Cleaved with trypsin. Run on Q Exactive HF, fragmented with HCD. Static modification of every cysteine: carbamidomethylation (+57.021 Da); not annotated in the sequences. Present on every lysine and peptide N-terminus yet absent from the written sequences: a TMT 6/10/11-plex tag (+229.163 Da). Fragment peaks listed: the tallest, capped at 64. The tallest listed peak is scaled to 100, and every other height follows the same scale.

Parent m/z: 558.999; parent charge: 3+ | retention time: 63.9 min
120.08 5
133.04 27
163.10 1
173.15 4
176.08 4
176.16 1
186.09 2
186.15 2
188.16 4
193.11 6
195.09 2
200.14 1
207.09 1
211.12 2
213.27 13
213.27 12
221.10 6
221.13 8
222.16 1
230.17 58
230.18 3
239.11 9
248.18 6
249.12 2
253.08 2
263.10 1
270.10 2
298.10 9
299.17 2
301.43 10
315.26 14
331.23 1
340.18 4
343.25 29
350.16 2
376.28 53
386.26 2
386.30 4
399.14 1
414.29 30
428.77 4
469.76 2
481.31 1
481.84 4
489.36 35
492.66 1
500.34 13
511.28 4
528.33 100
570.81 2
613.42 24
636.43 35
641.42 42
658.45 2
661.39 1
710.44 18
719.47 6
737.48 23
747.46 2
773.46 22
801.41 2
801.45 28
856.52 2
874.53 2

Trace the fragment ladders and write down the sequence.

Precursor record: m/z 558.999 | charge 3+ | neutral mass 1673.975 Da.

The y series is read from the C-terminus and starts from water plus a proton (19.018):
y1 376.28: +357.26 = K(+229.16)
y2 489.36: +113.08 = L/I
y3 636.43: +147.07 = F
y4 737.48: +101.05 = T
y5 874.53: +137.05 = H
Subtracting the last y ion from MH+: 800.45 = an unresolved gap

Starting from a proton (1.007), the b series reads from the N-terminus:
b1 343.25: +342.24 = L/I with the terminal +229.16
b2 414.29: +71.04 = A
b3 528.33: +114.04 = N
b4 641.42: +113.09 = L/I
b5 801.45: +160.03 = C(+57.02)

matched_peptide = IANLCHTFIK; calculated_mass = 1673.969 Da. Caveat: nothing in these steps tells L from I.

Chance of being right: 99%
Peaks accounted for:
Imm-F: 120.08
Imm-C(cam): 133.04
internal AN: 186.09
internal HT-CO: 211.12
internal HT-H2O: 221.10
internal TF-CO: 221.13
tag ion: 230.17
internal HT: 239.11
internal TF: 249.12
internal CH-CO: 270.10
internal CH: 298.10
internal ANL: 299.17
a1: 315.26
b1: 343.25
y1: 376.28
a2: 386.30
internal CHT: 399.14
b2: 414.29
y5-H2O++: 428.77
b6++: 469.76
y2: 489.36
a3: 500.34
b7-H2O++: 511.28
b3: 528.33
a4: 613.42
y3: 636.43
b4: 641.42
y4-H2O: 719.47
y4: 737.48
a5: 773.46
b5: 801.45
y5-H2O: 856.52
y5: 874.53